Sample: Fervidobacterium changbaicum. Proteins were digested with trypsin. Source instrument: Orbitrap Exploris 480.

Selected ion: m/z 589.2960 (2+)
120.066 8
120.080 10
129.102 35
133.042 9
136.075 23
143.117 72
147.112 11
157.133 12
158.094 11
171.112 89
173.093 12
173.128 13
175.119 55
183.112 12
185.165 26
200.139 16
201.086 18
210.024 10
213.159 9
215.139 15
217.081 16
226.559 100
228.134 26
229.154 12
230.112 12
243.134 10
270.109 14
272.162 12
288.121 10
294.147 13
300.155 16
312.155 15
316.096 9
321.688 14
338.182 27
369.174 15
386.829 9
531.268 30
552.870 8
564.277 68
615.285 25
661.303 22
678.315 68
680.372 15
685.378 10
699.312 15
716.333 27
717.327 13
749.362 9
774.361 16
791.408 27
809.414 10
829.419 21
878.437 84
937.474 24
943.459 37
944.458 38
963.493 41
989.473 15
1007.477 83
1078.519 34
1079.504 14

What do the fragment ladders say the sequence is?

The precursor appears at m/z 589.2960 with charge 2+; its neutral mass is 1176.577 Da.

y series, read from the C-terminus, starting from water plus a proton (19.018):
y1 175.119: +156.101 = R
y2 338.182: +163.063 = Y
y4 564.277: +226.095 = a gap (could be E + P, in either order)
y5 678.315: +114.038 = N
y6 791.408: +113.093 = L/I
y7 878.437: +87.029 = S
y8 1007.477: +129.040 = E
y9 1078.519: +71.042 = A
MH+ - last y ion: 99.07 = V

Beginning at a proton (1.007), read the b ions from the N-terminus:
b2 171.112: +170.105 = a gap (could be A + V, or G + L/I, in either order)
b3 300.155: +129.043 = E

Putting the steps together: VAESLN[226.095 Da]YR. This is not a full sequence. Each L may be isoleucine.

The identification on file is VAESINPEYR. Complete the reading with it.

PE accounts for the 226.095 gap (calc. 226.095).
The peptide's calculated mass is 1176.578 Da.

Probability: 0.99
Assigned peaks: 136.075 imm(Y), 143.117 a2, 158.094 y1-NH3, 171.112 b2, 173.093 int(AE-CO), 175.119 y1, 200.139 int(IN-CO), 201.086 int(AE), 217.081 int(ES), 228.134 int(IN), 270.109 int(AES-H2O), 272.162 a3, 288.121 int(AES), 300.155 b3, 338.182 y2, 369.174 b4-H2O, 564.277 y4, 678.315 y5, 791.408 y6, 878.437 y7, 989.473 y8-H2O, 1007.477 y8, 1078.519 y9